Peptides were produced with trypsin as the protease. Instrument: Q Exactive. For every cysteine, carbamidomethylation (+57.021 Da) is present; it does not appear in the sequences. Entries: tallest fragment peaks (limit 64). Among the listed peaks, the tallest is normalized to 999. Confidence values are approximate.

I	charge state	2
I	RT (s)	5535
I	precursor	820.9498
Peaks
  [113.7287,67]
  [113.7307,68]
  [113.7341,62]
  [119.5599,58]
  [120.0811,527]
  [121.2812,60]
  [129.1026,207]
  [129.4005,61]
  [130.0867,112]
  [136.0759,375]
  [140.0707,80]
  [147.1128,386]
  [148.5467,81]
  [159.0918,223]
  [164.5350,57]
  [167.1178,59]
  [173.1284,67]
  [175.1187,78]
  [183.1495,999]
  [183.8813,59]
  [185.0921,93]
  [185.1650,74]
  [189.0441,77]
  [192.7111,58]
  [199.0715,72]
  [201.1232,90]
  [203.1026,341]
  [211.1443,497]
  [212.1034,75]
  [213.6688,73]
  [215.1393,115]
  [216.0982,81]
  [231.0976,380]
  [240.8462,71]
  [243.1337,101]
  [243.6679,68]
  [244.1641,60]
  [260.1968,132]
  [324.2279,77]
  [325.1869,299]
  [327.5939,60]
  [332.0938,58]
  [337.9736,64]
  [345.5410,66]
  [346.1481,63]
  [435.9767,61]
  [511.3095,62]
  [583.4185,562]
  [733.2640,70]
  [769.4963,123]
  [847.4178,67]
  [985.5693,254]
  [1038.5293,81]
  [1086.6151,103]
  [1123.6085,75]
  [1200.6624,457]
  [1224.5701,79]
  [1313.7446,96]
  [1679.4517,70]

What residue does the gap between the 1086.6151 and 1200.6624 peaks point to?
The step is 114.0473; asparagine (N) has residue mass 114.0429 and matches it.

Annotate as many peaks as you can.
147.1128 (y(1)), 260.1968 (y(2)), 583.4185 (y(5)), 769.4963 (y(6)), 985.5693 (y(8)), 1086.6151 (y(9)), 1200.6624 (y(10)), 1313.7446 (y(11)), 231.0976 (b(2)), 129.1026 (y(1)-H2O), 130.0867 (y(1)-NH3), 203.1026 (a(2)), 324.2279 (int PLL), 325.1869 (int PLN), 159.0918 (Imm-W)

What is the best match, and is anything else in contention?
TEPLNTSEWPLLLK
Conf.: very high